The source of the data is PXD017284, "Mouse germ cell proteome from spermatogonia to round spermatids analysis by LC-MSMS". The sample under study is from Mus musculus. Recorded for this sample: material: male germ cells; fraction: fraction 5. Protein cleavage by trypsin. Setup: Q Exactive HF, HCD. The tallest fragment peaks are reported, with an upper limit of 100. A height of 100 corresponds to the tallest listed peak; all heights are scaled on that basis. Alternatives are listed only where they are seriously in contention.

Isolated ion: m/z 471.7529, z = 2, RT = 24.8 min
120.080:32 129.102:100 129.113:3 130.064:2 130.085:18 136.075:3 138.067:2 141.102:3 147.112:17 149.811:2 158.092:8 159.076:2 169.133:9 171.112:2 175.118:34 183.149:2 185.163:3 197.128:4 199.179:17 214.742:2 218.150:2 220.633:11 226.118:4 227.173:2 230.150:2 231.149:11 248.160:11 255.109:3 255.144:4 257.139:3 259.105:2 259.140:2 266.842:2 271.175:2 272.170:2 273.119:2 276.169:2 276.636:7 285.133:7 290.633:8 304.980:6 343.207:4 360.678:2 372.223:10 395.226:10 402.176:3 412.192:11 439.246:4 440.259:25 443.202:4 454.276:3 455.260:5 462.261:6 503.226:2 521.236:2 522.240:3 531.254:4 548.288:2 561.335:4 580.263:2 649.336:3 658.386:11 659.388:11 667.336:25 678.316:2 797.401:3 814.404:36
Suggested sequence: KFGTNFTK 0.99
Mods: none; Theoretical neutral mass: 941.4971 Da; Share of listed intensity explained: 49%; Backbone bonds with an ion: 6 of 7; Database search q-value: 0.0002; Source protein: Thioredoxin domain-containing protein 9 (Txndc9, Q9CQ79); Neutral mass: 941.491 Da
Fragment matches: 120.080 [immonium F] | 129.102 [y1-H2O] | 130.085 [y1-NH3] | 147.112 [y1] | 230.150 [y2-H2O] | 248.160 [y2] | 255.109 [internal GTN-H2O] | 255.144 [y4++] | 259.140 [b2-NH3] | 273.119 [internal GTN] | 276.169 [b2] | 395.226 [y3] | 531.254 [b5-NH3] | 548.288 [b5] | 649.336 [y6-H2O] | 667.336 [y6] | 678.316 [b6-NH3] | 814.404 [y7]
Probably co-isolated: HFTGHATPVSSLR (3+), giving 175.118 [y1] | 285.133 [b2] | 443.202 [b4] | 462.261 [y4] | 561.335 [y5] | 580.263 [b5] | 658.386 [y6]